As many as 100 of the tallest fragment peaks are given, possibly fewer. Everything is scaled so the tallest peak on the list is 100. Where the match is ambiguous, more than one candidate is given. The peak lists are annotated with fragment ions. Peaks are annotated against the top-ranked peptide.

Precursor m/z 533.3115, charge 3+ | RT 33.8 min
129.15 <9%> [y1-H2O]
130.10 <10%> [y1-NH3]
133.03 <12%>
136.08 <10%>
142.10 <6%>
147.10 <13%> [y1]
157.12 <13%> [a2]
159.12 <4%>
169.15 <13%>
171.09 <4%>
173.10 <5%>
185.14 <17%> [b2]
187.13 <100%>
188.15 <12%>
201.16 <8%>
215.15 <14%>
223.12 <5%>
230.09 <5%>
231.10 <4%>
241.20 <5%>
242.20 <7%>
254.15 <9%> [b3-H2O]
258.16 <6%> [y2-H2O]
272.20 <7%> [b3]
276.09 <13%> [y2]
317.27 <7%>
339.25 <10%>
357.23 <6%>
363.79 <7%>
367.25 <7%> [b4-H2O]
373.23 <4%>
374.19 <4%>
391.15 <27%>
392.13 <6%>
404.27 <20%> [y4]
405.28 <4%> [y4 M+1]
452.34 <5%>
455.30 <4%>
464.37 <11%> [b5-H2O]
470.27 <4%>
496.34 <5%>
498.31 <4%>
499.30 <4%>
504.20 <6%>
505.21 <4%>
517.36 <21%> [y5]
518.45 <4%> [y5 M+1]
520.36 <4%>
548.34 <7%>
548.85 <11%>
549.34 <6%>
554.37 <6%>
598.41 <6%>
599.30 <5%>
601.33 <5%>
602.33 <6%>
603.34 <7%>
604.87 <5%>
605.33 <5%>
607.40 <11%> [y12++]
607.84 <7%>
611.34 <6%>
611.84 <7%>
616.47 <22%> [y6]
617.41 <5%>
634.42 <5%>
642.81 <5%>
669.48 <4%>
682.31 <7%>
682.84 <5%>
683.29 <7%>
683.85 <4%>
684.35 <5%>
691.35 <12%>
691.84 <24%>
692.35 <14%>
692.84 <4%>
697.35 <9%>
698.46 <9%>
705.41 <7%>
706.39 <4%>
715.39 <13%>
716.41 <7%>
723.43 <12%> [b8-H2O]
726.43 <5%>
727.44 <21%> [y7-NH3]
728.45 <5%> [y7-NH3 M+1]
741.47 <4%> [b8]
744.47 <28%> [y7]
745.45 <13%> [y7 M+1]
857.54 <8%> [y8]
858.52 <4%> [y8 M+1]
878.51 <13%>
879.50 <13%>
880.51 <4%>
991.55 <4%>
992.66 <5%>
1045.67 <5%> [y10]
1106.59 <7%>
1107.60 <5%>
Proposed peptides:
1. LASLPASTIQVLGAEK: 99%
Mods: none
Elemental formula: C71H124N18O23
Monoisotopic mass: 1596.9087 Da
Precursor error: +2.5 ppm
Intensity explained: 33%
Bonds covered: 11 of 15
Organism: Nitrosopumilus maritimus

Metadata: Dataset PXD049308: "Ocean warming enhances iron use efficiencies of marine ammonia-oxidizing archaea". In terms of species, the sample is from Nitrosopumilus maritimus SCM1. Sample conditions: strain: SCM1; material: whole cells; medium: trace metal clean medium with 1 mM ammonia. The protease used was trypsin. The experiment used Orbitrap Fusion as its mass spectrometer. Fragment masses are of low resolution, good to about 0.5 m/z.